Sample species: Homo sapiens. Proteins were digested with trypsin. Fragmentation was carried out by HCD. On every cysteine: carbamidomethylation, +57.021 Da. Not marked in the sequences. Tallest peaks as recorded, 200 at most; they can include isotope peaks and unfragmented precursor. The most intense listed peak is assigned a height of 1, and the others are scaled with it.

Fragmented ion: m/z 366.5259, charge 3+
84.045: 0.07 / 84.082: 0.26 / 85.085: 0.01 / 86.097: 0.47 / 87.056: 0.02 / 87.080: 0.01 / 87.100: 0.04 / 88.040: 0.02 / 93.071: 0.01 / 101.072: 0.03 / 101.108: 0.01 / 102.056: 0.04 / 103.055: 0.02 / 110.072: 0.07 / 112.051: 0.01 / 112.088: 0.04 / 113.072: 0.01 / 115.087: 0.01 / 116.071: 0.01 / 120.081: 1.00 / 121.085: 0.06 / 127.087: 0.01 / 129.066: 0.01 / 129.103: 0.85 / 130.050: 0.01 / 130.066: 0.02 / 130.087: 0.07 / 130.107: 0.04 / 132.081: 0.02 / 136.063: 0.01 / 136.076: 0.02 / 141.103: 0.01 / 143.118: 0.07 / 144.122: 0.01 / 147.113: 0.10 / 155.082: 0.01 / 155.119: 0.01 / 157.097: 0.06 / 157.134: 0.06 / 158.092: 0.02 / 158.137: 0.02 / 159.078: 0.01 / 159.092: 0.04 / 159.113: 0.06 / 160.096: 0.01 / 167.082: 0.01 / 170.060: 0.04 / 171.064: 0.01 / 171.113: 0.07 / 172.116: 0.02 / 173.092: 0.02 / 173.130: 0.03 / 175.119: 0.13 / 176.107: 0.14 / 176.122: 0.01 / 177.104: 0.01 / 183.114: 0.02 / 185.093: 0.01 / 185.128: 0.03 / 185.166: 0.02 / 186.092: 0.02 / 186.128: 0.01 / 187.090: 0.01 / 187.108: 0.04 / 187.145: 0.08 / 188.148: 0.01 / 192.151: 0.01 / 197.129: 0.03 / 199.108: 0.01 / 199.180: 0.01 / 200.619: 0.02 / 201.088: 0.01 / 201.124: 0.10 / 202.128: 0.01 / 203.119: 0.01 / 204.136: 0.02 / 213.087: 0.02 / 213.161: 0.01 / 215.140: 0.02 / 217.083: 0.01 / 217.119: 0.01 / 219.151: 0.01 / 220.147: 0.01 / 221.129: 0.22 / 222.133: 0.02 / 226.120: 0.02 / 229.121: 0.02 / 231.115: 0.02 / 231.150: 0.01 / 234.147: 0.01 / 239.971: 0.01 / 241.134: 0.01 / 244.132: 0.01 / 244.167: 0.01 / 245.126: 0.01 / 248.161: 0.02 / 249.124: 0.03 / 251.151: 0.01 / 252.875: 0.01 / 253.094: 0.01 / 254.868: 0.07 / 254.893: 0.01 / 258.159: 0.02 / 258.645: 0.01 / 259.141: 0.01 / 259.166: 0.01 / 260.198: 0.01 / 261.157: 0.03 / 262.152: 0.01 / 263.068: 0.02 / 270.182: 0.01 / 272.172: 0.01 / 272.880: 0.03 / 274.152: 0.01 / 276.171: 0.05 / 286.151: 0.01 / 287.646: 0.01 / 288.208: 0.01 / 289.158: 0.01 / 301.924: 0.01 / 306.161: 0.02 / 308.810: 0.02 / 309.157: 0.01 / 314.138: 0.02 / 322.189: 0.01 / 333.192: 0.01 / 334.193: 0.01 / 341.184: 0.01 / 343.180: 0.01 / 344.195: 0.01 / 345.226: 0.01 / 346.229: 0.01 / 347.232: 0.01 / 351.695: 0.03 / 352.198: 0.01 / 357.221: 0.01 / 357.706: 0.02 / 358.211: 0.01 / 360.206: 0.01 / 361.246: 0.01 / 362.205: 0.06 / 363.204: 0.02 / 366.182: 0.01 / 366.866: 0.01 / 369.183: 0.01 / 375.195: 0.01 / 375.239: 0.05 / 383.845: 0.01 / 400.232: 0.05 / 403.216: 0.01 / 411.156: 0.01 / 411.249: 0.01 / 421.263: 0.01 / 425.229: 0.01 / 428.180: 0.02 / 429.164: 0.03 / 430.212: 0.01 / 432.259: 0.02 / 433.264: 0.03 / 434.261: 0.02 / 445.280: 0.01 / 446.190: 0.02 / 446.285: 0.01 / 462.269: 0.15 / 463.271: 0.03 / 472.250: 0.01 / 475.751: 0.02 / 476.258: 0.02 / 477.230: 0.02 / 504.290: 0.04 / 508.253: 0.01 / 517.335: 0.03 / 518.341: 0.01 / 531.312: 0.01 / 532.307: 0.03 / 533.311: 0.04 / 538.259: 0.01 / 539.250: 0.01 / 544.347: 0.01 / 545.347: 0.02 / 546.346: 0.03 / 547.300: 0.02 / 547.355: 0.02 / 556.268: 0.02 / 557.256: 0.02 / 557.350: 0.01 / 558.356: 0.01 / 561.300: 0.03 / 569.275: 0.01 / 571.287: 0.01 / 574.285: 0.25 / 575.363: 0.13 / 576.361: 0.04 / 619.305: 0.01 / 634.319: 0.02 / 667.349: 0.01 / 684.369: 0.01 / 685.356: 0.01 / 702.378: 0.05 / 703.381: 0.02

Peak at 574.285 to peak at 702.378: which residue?
The separation is 128.093, consistent with lysine (K) at residue mass 128.095.

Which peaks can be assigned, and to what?
147.113 y1
261.157 y2
362.205 y3
477.230 y4
574.285 y5
287.646 y5++
702.378 y6
351.695 y6++
425.229 y7++
475.751 y8++
249.124 b2
129.103 y1-H2O
130.087 y1-NH3
244.132 y2-NH3
344.195 y3-H2O
173.092 y3-NH3++
556.268 y5-H2O
557.256 y5-NH3
684.369 y6-H2O
685.356 y6-NH3
343.180 y6-NH3++
231.115 b2-H2O
221.129 a2
314.138 internal PDT
341.184 internal KPD
428.180 internal PDTN
84.082 imm. K-NH3
87.056 imm. N
88.040 imm. D
101.108 imm. K
120.081 imm. F
85.085 imm. K-NH3 M+1
121.085 imm. F M+1
222.133 a2 M+1
352.198 y6++ M+1
363.204 y3 M+1
703.381 y6 M+1

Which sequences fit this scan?
FTFKPDTNK (prob. 0.99)

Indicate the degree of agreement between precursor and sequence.
The theoretical m/z is 366.5257, which gives an error of +0.5 ppm.

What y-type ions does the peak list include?
y1, y2, y3, y4, y5, y6, y7 and y8.